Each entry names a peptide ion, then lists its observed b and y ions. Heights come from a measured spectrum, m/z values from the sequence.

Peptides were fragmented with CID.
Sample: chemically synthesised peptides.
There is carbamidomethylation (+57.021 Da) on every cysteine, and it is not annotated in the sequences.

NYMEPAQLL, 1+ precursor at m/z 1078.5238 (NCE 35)
	373.245, 15 [y3]
	409.154, 5 [b3]
	538.197, 47 [b4]
	541.334, 721 [y5]
	635.249, 32 [b5]
	670.377, 218 [y6]
	706.286, 49 [b6]
	801.417, 98 [y7]
	834.345, 228 [b7]
	947.429, 999 [b8]
	964.481, 31 [y8]

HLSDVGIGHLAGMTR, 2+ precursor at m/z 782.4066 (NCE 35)
	251.150, 268 [b2]
	276.167, 60 [y2]
	338.182, 25 [b3]
	361.695, 13 [b7²⁺]
	390.206, 11 [b8²⁺]
	393.208, 13 [y7²⁺]
	407.207, 43 [y3]
	421.719, 27 [y8²⁺]
	453.209, 453 [b4]
	458.735, 47 [b9²⁺]
	464.229, 174 [y4]
	478.261, 19 [y9²⁺]
	515.277, 48 [b10²⁺]
	535.266, 259 [y5]
	550.796, 29 [b11²⁺]
	552.278, 300 [b5]
	556.306, 111 [y11²⁺]
	579.307, 44 [b12²⁺]
	609.299, 107 [b6]
	648.350, 305 [y6]
	657.335, 362 [y13²⁺]
	695.351, 175 [b14²⁺]
	713.877, 787 [y14²⁺]
	722.383, 454 [b7]
	785.409, 38 [y7]
	842.430, 890 [y8]
	916.464, 123 [b9]
	955.514, 211 [y9]
	1012.536, 999 [y10]
	1029.548, 240 [b10]
	1100.585, 152 [b11]
	1111.604, 861 [y11]
	1157.606, 47 [b12]
	1226.631, 309 [y12]
	1288.647, 65 [b13]
	1313.663, 917 [y13]
	1389.694, 55 [b14]
	1426.747, 114 [y14]

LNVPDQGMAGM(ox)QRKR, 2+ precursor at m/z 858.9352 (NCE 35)
	303.214, 12 [y2]
	327.203, 8 [b3]
	424.255, 1 [b4]
	431.737, 4 [y7²⁺]
	459.315, 6 [y3]
	497.258, 7 [y8²⁺]
	525.768, 10 [y9²⁺]
	539.282, 10 [b5]
	587.374, 14 [y4]
	589.798, 999 [y10²⁺]
	647.311, 16 [y11²⁺]
	667.341, 12 [b6]
	695.838, 93 [y12²⁺]
	724.362, 6 [b7]
	734.409, 5 [y5]
	745.372, 30 [y13²⁺]
	791.430, 36 [y6]
	802.393, 14 [y14²⁺]
	926.440, 9 [b9]
	983.461, 4 [b10]
	993.508, 1 [y8]
	1050.530, 10 [y9]
	1130.497, 2 [b11]
	1178.588, 9 [y10]
	1293.615, 4 [y11]
	1390.668, 3 [y12]
	1414.657, 11 [b13]
	1542.752, 122 [b14]

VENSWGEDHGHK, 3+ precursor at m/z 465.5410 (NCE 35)
	147.113, 6 [y1]
	171.100, 1 [y3²⁺]
	229.118, 207 [b2]
	239.630, 12 [y4²⁺]
	284.172, 3 [y2]
	297.143, 9 [y5²⁺]
	341.193, 7 [y3]
	343.161, 15 [b3]
	361.664, 2 [y6²⁺]
	390.175, 25 [y7²⁺]
	430.193, 22 [b4]
	478.252, 20 [y4]
	483.215, 37 [y8²⁺]
	526.731, 79 [y9²⁺]
	527.715, 14 [b9²⁺]
	556.226, 3 [b10²⁺]
	583.752, 999 [y10²⁺]
	593.279, 6 [y5]
	616.273, 9 [b5]
	624.755, 34 [b11²⁺]
	648.274, 258 [y11²⁺]
	673.294, 3 [b6]
	722.322, 3 [y6]
	779.343, 16 [y7]
	802.337, 2 [b7]
	917.364, 4 [b8]
	965.422, 3 [y8]
	1052.454, 1 [y9]